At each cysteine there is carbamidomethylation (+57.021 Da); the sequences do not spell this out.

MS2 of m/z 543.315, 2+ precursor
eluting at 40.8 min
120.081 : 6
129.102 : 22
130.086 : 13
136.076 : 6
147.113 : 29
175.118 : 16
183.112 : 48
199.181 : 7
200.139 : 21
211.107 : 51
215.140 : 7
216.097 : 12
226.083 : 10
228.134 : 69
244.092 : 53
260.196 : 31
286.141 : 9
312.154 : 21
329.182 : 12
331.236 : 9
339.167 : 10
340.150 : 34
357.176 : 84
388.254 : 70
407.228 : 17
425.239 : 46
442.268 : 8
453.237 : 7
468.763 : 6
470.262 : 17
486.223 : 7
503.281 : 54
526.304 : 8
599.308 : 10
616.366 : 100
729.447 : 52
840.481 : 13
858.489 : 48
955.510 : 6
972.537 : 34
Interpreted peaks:
  616.366 y6
  357.176 b3
  388.254 y4
  228.134 b2
  503.281 y5
  244.092 int(NE)
  729.447 y7
  211.107 b2-NH3
  858.489 y8
  972.537 y9
  340.150 b3-NH3
  260.196 y2
  147.113 y1
  129.102 y1-H2O
  200.139 a2
  470.262 b4
  130.086 y1-NH3
  840.481 y8-H2O
  216.097 int(NE-CO)
  329.182 a3
  226.083 int(NE-H2O)
  339.167 b3-H2O
  286.141 int(LDG)
  331.236 y3
  442.268 a4
  453.237 b4-NH3
  955.510 y9-NH3
Peptide: LNELLDGALK
Confidence in the match: very high, 99%
Elemental formula: C48H84N12O16 | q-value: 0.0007 | Neutral mass: 1084.615 Da | Order not fixed by the main ion series: none

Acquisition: Protein cleavage by trypsin. Mass spectrometer Q Exactive, fragmentation HCD.